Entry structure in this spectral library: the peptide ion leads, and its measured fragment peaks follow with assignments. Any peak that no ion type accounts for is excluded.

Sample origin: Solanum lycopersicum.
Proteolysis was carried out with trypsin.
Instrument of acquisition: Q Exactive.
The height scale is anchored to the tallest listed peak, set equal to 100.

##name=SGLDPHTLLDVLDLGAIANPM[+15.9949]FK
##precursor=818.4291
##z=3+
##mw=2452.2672
Mass | rel. int. | annotation
--- | --- | ---
120.081 | 22 | imm. F
129.102 | 10 | y1-H2O
130.086 | 9 | y1-NH3
147.113 | 13 | y1
157.133 | 10 | AI-CO internal
171.113 | 5 | GL internal
185.128 | 5 | AI internal
185.165 | 5 | VL-CO internal
201.123 | 20 | LD-CO internal
213.160 | 10 | VL internal
215.103 | 12 | DV internal
215.140 | 8 | TL internal
229.118 | 32 | LD internal
235.121 | 8 | PH internal
242.150 | 10 | LGA internal
245.096 | 26 | PM[+15.9949] internal
258.145 | 9 | b3
286.140 | 17 | GLD internal
294.182 | 15 | y2
357.178 | 5 | DLGA internal
373.172 | 18 | b4
392.167 | 10 | PM[+15.9949]F internal
443.213 | 9 | DVLD internal
474.272 | 48 | y4-CH4SO
525.266 | 32 | b10++
538.270 | 100 | y4
574.801 | 24 | b11++
588.315 | 20 | y5-CH4SO
652.314 | 38 | y5
659.351 | 44 | y6-CH4SO
677.361 | 29 | PHTLLD internal
688.855 | 29 | b13++
708.336 | 12 | b7
723.350 | 82 | y6
772.436 | 21 | y7-CH4SO
773.917 | 8 | b15++
821.414 | 15 | b8
836.434 | 44 | y7
843.472 | 18 | y8-CH4SO
900.494 | 46 | y9-CH4SO
907.474 | 25 | y8
934.496 | 26 | b9
964.492 | 70 | y9
1049.525 | 100 | b10
1077.582 | 12 | y10
1120.593 | 14 | a11
1128.600 | 10 | y11-CH4SO
1148.595 | 70 | b11
1192.607 | 14 | y11
1261.681 | 10 | b12
1376.703 | 45 | b13
$$$$
Certainty: 99%